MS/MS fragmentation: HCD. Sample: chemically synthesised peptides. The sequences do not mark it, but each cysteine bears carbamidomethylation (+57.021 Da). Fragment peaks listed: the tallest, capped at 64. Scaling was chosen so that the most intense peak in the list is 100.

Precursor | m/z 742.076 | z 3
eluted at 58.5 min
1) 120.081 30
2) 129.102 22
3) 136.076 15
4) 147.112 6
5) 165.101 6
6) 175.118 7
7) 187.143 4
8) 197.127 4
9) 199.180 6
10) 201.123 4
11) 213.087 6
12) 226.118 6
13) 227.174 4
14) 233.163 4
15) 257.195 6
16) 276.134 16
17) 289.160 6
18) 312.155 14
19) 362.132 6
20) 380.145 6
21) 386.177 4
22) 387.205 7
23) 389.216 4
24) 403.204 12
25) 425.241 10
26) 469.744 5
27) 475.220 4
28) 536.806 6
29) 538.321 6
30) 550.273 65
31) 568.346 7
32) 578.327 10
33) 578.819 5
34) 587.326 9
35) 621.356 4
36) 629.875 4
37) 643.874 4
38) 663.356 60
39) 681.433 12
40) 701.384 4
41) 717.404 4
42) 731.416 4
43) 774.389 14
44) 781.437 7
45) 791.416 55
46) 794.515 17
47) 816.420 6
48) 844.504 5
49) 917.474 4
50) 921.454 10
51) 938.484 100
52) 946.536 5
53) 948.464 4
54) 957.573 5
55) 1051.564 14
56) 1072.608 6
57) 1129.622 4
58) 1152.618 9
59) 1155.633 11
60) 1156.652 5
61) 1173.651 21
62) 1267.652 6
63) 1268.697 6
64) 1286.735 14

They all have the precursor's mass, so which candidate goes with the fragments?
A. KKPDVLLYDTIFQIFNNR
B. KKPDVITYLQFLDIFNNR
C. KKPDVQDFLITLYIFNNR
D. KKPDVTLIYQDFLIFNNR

A, i.e. KKPDVLLYDTIFQIFNNR.

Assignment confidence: 99%
Fragment annotation:
mz,ion
120.081,imm. F
129.102,b2^2
136.076,imm. Y
175.118,y1
199.180,internal LL-CO
213.087,internal PD
227.174,internal LL
257.195,b2
276.134,internal FQ
289.160,y2
312.155,internal PDV
362.132,internal YDT-H2O
380.145,internal YDT
386.177,y3-NH3
389.216,internal IFQ
403.204,y3
425.241,internal PDVL
469.744,y7^2
536.806,b9^2
538.321,internal PDVLL
550.273,y4
568.346,b5
578.327,b10-H2O^2
578.819,b10-NH3^2
587.326,b10^2
643.874,b11^2
663.356,y5
681.433,b6
701.384,internal PDVLLY
717.404,b12^2
774.389,y6-NH3
781.437,b13^2
791.416,y6
794.515,b7
921.454,y7-NH3
938.484,y7
957.573,b8
1051.564,y8
1072.608,b9
1152.618,y9
1155.633,b10-H2O
1173.651,b10
1267.652,y10
1286.735,b11